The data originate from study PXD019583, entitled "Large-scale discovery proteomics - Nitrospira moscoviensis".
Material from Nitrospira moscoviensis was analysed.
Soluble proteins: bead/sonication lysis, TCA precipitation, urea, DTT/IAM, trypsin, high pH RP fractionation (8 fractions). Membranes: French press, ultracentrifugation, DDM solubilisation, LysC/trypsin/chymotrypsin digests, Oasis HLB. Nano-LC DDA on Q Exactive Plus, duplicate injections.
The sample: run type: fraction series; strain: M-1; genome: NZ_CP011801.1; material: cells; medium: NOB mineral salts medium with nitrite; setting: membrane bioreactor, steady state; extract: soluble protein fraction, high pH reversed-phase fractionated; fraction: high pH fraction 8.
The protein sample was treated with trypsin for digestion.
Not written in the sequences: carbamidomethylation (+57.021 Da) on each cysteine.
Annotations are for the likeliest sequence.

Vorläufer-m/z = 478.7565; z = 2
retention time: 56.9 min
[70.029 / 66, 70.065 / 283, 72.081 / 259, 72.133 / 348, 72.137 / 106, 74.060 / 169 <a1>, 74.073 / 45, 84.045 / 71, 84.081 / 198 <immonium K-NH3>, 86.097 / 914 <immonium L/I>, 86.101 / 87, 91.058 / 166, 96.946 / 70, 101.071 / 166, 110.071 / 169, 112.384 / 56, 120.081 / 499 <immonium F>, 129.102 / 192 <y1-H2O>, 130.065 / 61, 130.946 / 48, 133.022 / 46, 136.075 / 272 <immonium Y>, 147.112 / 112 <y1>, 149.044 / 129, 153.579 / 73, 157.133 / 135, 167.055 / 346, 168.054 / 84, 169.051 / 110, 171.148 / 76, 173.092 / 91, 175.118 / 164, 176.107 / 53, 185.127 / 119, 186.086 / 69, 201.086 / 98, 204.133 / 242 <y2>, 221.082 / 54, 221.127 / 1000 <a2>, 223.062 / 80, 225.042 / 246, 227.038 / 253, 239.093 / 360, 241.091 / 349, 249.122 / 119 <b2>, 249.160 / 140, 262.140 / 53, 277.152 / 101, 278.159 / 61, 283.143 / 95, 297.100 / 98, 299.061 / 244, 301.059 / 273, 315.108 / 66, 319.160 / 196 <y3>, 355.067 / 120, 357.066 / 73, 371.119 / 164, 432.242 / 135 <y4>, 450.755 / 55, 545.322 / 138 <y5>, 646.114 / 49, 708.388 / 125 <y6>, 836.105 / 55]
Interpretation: TFYLLDGK (prob. 99%)
Elemental formula: C46H69N9O13
Calculated monoisotopic mass: 955.5015 Da
Mass error: -3.2 ppm
Matched intensity: 40%
Backbone bonds with an ion: 6 of 7
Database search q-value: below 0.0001
From protein: Glycosyltransferase 2-like domain-containing protein (NITMOv2_3494, A0A0K2GG15)